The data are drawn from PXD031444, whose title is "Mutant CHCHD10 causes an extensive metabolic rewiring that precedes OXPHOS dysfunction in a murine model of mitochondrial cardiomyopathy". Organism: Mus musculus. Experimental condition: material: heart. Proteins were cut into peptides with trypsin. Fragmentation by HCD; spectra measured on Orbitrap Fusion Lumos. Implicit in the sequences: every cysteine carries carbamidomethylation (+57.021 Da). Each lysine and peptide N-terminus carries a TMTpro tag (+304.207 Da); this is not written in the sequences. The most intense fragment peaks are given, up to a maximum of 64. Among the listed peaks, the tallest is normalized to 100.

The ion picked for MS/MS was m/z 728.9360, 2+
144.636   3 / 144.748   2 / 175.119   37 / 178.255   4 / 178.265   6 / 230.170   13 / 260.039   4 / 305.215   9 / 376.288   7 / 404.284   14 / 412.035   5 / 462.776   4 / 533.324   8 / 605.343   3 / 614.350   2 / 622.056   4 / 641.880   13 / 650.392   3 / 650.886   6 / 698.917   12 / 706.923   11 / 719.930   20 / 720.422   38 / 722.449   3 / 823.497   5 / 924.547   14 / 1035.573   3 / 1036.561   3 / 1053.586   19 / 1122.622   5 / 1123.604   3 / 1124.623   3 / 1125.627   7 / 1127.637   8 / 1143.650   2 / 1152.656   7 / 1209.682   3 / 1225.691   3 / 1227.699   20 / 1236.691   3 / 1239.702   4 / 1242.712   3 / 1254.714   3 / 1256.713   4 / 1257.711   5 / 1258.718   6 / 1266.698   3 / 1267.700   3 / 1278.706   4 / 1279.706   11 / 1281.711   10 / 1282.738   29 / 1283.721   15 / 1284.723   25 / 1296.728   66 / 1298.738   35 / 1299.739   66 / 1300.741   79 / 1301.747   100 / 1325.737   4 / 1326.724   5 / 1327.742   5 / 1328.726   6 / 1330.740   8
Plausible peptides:
  VETTKDR: 99%
PTMs: only the fixed ones; Molecular formula: C50[13C]14H111N13[15N]4O20; Calculated mass: 1455.8542 Da; Intensity explained: 24%; Backbone bonds with an ion: 5 of 6; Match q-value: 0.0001; Residues whose order the peaks leave open: K5-D6
Fragment assignments: 175.119 -> y1 | 722.449 -> y3 | 823.497 -> y4 | 924.547 -> y5 | 462.776 -> y5^2 | 1053.586 -> y6 | 404.284 -> b1 | 533.324 -> b2 | 641.880 -> b6^2 | 1035.573 -> y6-18 | 1036.561 -> y6-17 | 376.288 -> a1 | 719.930 -> p-18^2 | 720.422 -> p-17^2 | 305.215 -> tag ion